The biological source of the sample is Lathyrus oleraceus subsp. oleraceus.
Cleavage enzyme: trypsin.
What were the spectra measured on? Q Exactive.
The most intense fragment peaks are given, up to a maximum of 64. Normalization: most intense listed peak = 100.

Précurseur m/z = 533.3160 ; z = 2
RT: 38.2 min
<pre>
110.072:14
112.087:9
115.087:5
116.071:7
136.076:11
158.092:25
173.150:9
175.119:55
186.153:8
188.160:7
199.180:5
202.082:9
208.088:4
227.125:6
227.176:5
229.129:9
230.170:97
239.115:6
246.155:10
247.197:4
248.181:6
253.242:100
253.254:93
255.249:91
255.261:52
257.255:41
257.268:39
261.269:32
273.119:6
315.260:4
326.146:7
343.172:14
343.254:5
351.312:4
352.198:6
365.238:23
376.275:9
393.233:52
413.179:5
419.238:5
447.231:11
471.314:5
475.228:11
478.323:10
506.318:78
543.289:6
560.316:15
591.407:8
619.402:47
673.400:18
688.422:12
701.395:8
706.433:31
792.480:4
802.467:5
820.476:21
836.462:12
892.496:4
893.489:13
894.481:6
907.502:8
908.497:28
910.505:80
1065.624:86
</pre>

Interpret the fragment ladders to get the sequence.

Taking the precursor at m/z 533.3160 with its charge of 2+, we get a neutral mass of 1064.617 Da.

The y ladder begins at 19.018 (water plus a proton) and is read from the C-terminus:
y1 175.119: +156.101 = R
y2 246.155: +71.036 = A
y4 447.231: +201.076 = a gap, perhaps N + S
y5 560.316: +113.085 = L/I
y6 673.400: +113.084 = L/I
Remaining mass between the last y ion and MH+: 392.22 = Y with the terminal +229.16

From a start of one proton (1.007), the b ions read from the N-terminal end:
b1 393.233: +392.226 = Y with the terminal +229.16
b2 506.318: +113.085 = L/I
b3 619.402: +113.084 = L/I
b4 706.433: +87.031 = S
b5 820.476: +114.043 = N
From: last b ion; to: whole peptide (MH+ - H2O); difference: 227.14 = a gap, perhaps A + R, or L/I + N, or Q + V

Peptide matched to the spectrum: [TMT6plex]-YLLSNAR, computed mass 1064.618 Da. Note that the steps do not separate L from I.

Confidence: firm
Fragment annotation:
| m/z | ion |
|---|---|
| 175.119 | y1 |
| 246.155 | y2 |
| 447.231 | y4 |
| 560.316 | y5 |
| 673.400 | y6 |
| 393.233 | b1 |
| 506.318 | b2 |
| 619.402 | b3 |
| 706.433 | b4 |
| 820.476 | b5 |
| 158.092 | y1-NH3 |
| 229.129 | y2-NH3 |
| 343.172 | y3-NH3 |
| 543.289 | y5-NH3 |
| 688.422 | b4-H2O |
| 802.467 | b5-H2O |
| 365.238 | a1 |
| 478.323 | a2 |
| 591.407 | a3 |
| 792.480 | a5 |
| 1065.624 | p |
| 273.119 | int SNA |
| 112.087 | immonium R-NH3 |
| 136.076 | immonium Y |
| 230.170 | intact tag |